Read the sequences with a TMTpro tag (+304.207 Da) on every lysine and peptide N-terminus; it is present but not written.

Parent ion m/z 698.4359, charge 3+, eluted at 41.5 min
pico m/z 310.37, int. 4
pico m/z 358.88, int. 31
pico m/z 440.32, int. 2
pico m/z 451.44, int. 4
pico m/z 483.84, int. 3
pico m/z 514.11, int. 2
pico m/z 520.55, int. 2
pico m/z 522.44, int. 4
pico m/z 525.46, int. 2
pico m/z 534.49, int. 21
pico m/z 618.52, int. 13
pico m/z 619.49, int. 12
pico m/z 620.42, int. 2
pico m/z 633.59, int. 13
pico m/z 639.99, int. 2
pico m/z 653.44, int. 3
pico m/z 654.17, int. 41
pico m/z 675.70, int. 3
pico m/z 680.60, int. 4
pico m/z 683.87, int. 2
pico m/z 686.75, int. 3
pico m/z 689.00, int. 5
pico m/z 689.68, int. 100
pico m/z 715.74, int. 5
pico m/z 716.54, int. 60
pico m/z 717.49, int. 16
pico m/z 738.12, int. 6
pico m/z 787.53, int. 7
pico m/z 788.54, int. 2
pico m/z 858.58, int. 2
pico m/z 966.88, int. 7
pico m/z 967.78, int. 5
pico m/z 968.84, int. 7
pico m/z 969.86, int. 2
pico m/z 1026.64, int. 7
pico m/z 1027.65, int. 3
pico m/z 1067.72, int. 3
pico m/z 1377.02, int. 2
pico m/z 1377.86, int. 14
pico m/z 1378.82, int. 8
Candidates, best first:
1. KAASTPAAAPPAK | firm
Theoretical neutral mass: 2092.2826 Da
Backbone bonds with an ion: 9 of 12
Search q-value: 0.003
From protein: Large ribosomal subunit protein eL22 (RpL22, P50887)
Position in protein: 119-131
Protein's organism: Drosophila melanogaster
Peaks accounted for:
y1: 451.44
y2: 522.44
y3: 619.49
y3²⁺: 310.37
y4: 716.54
y4²⁺: 358.88
y5: 787.53
y6: 858.58
y8: 1026.64
y8²⁺: 514.11
b3²⁺: 440.32
b4: 966.88
b4²⁺: 483.84
b5: 1067.72
b5²⁺: 534.49
b7²⁺: 618.52
b8²⁺: 654.17
b9: 1377.86
b9²⁺: 689.68
b10²⁺: 738.12
b9-H2O²⁺: 680.60
y3+i: 620.42
y4+i: 717.49
y5+i: 788.54
b4+i: 967.78
y8+i: 1027.65
b9+i: 1378.82

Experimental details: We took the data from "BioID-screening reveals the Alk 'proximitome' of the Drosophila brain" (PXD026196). Derived from Drosophila melanogaster. The study maps proteins in proximity to the receptor tyrosine kinase Alk in the Drosophila larval brain by in vivo proximity labelling with BirA*, TurboID and miniTurbo fused to endogenous Alk via CRISPR/Cas9 knock-in. Biotinylated proteins were enriched on streptavidin and quantified by multiplexed TMTpro LC-MS/MS against control brains. Experimental condition: material: larval brain; extract: streptavidin pull-down of biotinylated proteins. Proteolysis: trypsin. Recorded with CID fragmentation (instrument: Orbitrap Fusion Lumos). The fragment scans are low resolution (about ±0.5 m/z).